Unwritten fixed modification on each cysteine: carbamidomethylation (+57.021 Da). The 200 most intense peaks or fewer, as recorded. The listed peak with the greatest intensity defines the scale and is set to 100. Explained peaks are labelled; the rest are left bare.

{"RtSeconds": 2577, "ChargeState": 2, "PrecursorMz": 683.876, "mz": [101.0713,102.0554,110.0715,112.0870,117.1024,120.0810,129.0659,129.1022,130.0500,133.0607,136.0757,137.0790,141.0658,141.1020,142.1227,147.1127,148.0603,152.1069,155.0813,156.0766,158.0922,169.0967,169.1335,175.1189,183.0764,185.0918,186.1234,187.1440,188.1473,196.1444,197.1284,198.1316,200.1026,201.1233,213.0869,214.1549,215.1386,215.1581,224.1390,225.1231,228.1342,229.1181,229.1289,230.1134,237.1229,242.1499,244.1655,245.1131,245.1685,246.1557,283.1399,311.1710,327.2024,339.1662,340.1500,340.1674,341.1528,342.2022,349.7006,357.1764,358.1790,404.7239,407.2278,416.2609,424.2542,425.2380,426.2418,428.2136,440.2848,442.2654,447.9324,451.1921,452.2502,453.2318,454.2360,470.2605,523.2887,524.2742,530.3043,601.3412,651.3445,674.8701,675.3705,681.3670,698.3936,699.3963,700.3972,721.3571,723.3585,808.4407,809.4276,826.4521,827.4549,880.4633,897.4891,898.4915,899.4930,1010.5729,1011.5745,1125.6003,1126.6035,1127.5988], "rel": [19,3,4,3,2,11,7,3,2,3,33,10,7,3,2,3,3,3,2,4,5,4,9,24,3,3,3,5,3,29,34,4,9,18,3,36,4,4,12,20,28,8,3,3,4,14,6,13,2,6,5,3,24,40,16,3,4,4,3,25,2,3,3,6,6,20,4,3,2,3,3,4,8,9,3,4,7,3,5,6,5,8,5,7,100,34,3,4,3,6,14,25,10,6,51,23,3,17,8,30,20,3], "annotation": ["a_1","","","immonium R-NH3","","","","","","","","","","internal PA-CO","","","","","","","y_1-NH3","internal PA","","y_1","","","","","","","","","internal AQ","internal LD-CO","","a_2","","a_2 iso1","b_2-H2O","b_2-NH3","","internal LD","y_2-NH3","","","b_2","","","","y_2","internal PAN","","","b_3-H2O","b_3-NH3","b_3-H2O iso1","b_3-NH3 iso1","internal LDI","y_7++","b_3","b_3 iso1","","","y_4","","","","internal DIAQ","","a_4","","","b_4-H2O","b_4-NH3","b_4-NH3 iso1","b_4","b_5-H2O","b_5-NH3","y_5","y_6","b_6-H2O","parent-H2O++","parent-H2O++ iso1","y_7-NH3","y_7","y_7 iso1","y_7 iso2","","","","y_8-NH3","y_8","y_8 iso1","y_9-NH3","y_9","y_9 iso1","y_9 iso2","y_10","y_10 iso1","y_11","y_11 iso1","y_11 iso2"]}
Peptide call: QLDIAQPANGLAR
Confidence: 99%
Mods: none; Elemental formula: C58H99N19O19; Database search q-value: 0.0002; Species: Synechococcus elongatus; Observed mass: 1365.737 Da

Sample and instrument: The sample was sourced from Synechococcus elongatus PCC 7942 = FACHB-805. Enzymatic digestion was performed using trypsin. The instrument in this experiment was Q Exactive.